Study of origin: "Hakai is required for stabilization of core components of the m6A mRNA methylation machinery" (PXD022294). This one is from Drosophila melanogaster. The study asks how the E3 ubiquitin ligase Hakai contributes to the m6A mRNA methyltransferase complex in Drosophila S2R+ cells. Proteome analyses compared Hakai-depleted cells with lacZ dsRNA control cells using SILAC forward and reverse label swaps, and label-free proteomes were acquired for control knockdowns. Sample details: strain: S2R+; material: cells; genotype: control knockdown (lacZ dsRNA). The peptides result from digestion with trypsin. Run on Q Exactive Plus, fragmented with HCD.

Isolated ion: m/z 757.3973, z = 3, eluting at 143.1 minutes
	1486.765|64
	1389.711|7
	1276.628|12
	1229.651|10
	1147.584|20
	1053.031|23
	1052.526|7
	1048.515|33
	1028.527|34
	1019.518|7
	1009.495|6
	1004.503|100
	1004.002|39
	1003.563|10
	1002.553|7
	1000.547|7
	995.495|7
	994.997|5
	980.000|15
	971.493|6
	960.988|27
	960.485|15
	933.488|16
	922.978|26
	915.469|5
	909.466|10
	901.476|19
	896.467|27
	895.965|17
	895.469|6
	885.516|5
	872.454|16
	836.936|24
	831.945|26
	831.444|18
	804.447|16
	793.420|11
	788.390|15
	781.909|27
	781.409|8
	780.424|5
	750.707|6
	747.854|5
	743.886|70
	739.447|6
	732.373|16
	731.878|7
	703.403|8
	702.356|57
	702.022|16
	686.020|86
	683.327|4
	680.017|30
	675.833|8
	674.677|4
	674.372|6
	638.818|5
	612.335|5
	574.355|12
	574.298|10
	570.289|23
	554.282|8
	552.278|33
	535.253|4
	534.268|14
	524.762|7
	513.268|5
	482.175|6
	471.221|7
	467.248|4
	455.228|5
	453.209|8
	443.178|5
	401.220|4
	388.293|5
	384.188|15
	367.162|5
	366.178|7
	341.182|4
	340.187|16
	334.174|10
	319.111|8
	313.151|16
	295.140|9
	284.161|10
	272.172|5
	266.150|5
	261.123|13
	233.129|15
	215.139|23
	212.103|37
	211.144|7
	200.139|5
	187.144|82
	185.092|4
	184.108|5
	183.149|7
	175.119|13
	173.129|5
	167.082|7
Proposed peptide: TLPNTASVPLEVDETEGELKK - 0.99
Mods: none
Elemental formula: C98H164N24O37
Matched intensity: 46%
Cleavages seen: 16 of 20
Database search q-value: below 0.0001
Species: Drosophila melanogaster
Observed mass: 2269.170 Da
Annotation:
* 187.144 = a2
* 215.139 = b2
* 266.150 = int SVP-H2O
* 284.161 = int SVP
* 295.140 = int PNT-H2O
* 313.151 = int PNT
* 340.187 = int PLE
* 384.188 = int PNTA
* 388.293 = y3
* 467.248 = y8^2
* 471.221 = int PNTAS
* 524.762 = y9^2
* 554.282 = int PLEVD
* 570.289 = int PNTASV
* 574.298 = y10^2
* 574.355 = y5
* 638.818 = y11^2
* 683.327 = int PLEVDE
* 686.020 = y19^3
* 703.403 = y6
* 743.886 = y13^2
* 793.420 = y14^2
* 804.447 = y7
* 836.936 = y15^2
* 872.454 = y16^2
* 922.978 = y17^2
* 933.488 = y8
* 971.493 = y18-NH3^2
* 980.000 = y18^2
* 1019.518 = y19-H2O^2
* 1028.527 = y19^2
* 1048.515 = y9
* 1147.584 = y10
* 1276.628 = y11
* 1389.711 = y12
* 1486.765 = y13